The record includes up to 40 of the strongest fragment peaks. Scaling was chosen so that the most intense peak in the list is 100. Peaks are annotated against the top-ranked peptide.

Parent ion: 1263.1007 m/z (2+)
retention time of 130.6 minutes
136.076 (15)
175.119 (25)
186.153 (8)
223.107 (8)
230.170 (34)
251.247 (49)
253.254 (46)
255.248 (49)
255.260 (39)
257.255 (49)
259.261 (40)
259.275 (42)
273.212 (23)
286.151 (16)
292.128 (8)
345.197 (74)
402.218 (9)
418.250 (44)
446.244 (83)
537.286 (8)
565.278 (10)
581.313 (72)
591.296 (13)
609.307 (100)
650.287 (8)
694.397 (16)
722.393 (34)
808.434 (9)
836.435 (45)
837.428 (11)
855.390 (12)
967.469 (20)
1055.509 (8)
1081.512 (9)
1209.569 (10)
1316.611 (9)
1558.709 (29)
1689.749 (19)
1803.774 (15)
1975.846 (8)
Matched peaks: 175.119 -> y1, 855.390 -> y7, 1055.509 -> y9, 1316.611 -> y11, 1558.709 -> y14, 1689.749 -> y15, 1803.774 -> y16, 345.197 -> b1, 446.244 -> b2, 609.307 -> b3, 722.393 -> b4, 836.435 -> b5, 967.469 -> b6, 1081.512 -> b8, 1209.569 -> b9, 286.151 -> y2-NH3, 650.287 -> y5-NH3, 591.296 -> b3-H2O, 418.250 -> a2, 581.313 -> a3, 694.397 -> a4, 808.434 -> a5, 292.128 -> int. YQ, 136.076 -> imm(Y), 230.170 -> cleaved tag
Peptide call: (tmt)-DTYINMGGQFNSLSTNSYQR (secure, 99%)
Modifications: a TMT 6/10/11-plex tag on the N-terminus
Formula: C105[13C]4H166N29[15N]O37S
Monoisotopic mass: 2524.1855 Da
Explained intensity: 65%
Bond coverage: 11 of 19
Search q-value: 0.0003
Protein match: VWFD domain-containing protein (MGAL_10B092382A, A0A8B6HNF8)
Location: 2397-2416
Precursor neutral mass: 2524.187 Da
Stretches of unproven order: F10-N11, S12-L13, S14-Q19

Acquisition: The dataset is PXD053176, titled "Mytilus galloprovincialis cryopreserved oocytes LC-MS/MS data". Source species: Mytilus galloprovincialis. Sample details: material: oocytes; multiplexed conditions: seawater control, DMSO 1.5 M, ethylene glycol 1.5 M, each cryoprotectant with flash freezing or monitored slow freezing; fraction: 4. Proteolysis: trypsin. Instrument = LTQ Orbitrap Elite.